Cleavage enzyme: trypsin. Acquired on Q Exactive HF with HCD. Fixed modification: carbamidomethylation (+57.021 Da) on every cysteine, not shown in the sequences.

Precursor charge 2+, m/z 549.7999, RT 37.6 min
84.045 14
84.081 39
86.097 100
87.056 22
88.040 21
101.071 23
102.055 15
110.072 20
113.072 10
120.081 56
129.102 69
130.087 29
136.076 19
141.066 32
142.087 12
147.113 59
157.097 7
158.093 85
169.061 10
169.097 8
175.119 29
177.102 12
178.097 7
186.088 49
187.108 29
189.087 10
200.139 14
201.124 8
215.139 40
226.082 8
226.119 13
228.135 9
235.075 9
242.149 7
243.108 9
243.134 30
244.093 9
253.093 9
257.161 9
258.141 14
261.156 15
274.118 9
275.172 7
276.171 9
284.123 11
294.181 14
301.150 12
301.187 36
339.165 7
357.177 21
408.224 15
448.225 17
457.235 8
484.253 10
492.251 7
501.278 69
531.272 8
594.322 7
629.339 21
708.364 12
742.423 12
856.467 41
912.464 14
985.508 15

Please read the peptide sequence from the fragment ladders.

The precursor ion (m/z 549.7999, charge 2+) has a neutral mass of 1097.585 Da.

The y series goes from the C-terminus, and its starting value is water plus a proton (19.018):
y1 175.119: +156.101 = R
y2 276.171: +101.052 = T
y4 501.278: +225.107 = a gap that may be P + Q (this step gives no order)
y5 629.339: +128.061 = Q
y6 742.423: +113.084 = L/I
y7 856.467: +114.044 = N
y8 985.508: +129.041 = E
From: last y ion; to: whole peptide (MH+); difference: 113.08 = L/I

The b ions, taken from the N-terminus, build up from a proton (1.007):
b2 243.134: +242.127 = a gap that may be E + L/I, or K + N (this step gives no order)
b3 357.177: +114.043 = N

The steps fix LENLQ[225.107]TR, where a mass stands for residues that they leave open. Each L may be isoleucine.

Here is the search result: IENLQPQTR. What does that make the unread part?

225.107 Da is PQ, whose residues add up to 225.111.
Its calculated mass is 1097.583 Da, and the precursor gives 1097.585.

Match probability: 99%
What each peak is:
175.119 y1+ +R
276.171 y2+ +T
501.278 y4+ +PQ
629.339 y5+ +Q
742.423 y6+ +L
856.467 y7+ +N
985.508 y8+ +E
243.134 b2+ +IE
357.177 b3+ +N
158.093 y1-NH3+
484.253 y4-NH3+
339.165 b3-H2O+
215.139 a2+
84.045 imm E-H2O
86.097 imm L/I
87.056 imm N
101.071 imm Q
102.055 imm E